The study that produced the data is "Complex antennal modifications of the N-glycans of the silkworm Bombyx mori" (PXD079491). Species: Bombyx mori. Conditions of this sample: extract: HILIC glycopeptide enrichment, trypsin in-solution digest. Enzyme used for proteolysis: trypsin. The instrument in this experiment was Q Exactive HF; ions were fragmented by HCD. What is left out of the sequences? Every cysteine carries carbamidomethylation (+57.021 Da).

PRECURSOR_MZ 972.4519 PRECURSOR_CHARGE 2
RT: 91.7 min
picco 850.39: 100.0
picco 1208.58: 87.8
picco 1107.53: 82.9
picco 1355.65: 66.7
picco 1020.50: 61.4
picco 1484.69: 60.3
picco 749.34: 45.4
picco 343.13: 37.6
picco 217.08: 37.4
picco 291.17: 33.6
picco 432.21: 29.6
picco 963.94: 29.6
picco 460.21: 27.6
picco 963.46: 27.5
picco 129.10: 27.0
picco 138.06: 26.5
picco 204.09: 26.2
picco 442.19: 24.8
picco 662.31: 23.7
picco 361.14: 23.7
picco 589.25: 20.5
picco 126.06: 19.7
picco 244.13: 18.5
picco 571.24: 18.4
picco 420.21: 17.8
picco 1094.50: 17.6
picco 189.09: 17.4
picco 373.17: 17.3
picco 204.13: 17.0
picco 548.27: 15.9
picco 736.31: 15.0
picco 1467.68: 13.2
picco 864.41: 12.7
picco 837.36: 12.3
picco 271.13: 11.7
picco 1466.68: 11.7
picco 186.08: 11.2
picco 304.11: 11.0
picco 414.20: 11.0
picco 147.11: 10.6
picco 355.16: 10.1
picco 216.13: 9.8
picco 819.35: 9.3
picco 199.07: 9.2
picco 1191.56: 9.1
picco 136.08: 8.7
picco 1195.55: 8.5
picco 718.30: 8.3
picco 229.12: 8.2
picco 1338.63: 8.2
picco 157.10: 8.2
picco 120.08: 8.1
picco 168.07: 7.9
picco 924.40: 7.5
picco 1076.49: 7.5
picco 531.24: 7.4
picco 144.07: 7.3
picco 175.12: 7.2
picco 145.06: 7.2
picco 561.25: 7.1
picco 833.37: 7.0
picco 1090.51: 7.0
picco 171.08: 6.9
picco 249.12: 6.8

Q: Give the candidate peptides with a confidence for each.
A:
- SESGVEFTSGITSNQESGK - 99%

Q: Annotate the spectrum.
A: Imm-F at 120.08 | y(1)-H2O+ at 129.10 | int SG at 145.06 | y(1)+ at 147.11 | int GV at 157.10 | a(2)+ at 189.09 | b(2)-H2O+ at 199.07 | y(2)+ at 204.13 | b(2)+ at 217.08 | int VE at 229.12 | int SGV at 244.13 | int FT at 249.12 | y(3)+ at 291.17 | b(3)+ at 304.11 | b(4)-H2O+ at 343.13 | b(4)+ at 361.14 | int ESGV at 373.17 | y(4)+ at 420.21 | a(5)+ at 432.21 | b(5)-H2O+ at 442.19 | b(5)+ at 460.21 | y(5)-NH3+ at 531.24 | y(5)+ at 548.27 | a(6)+ at 561.25 | b(6)-H2O+ at 571.24 | b(6)+ at 589.25 | y(6)+ at 662.31 | b(7)-H2O+ at 718.30 | b(7)+ at 736.31 | y(7)+ at 749.34 | b(8)-H2O+ at 819.35 | y(8)-NH3+ at 833.37 | b(8)+ at 837.36 | y(8)+ at 850.39 | y(17)++ at 864.41 | b(9)+ at 924.40 | prec-NH3++ at 963.94 | y(10)+ at 1020.50 | b(11)-H2O+ at 1076.49 | y(11)-NH3+ at 1090.51 | b(11)+ at 1094.50 | y(11)+ at 1107.53 | y(12)-NH3+ at 1191.56 | b(12)+ at 1195.55 | y(12)+ at 1208.58 | y(13)-NH3+ at 1338.63 | y(13)+ at 1355.65 | y(14)-H2O+ at 1466.68 | y(14)-NH3+ at 1467.68 | y(14)+ at 1484.69

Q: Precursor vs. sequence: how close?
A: Error +7.0 ppm vs. calculated m/z 972.4451.

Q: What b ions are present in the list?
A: b2, b3, b4, b5, b6, b7, b8, b9, b11 and b12.

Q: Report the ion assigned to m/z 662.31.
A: For m/z 662.31, the assignment is y(6)+: the last 6 residues (NQESGK), charge 1+.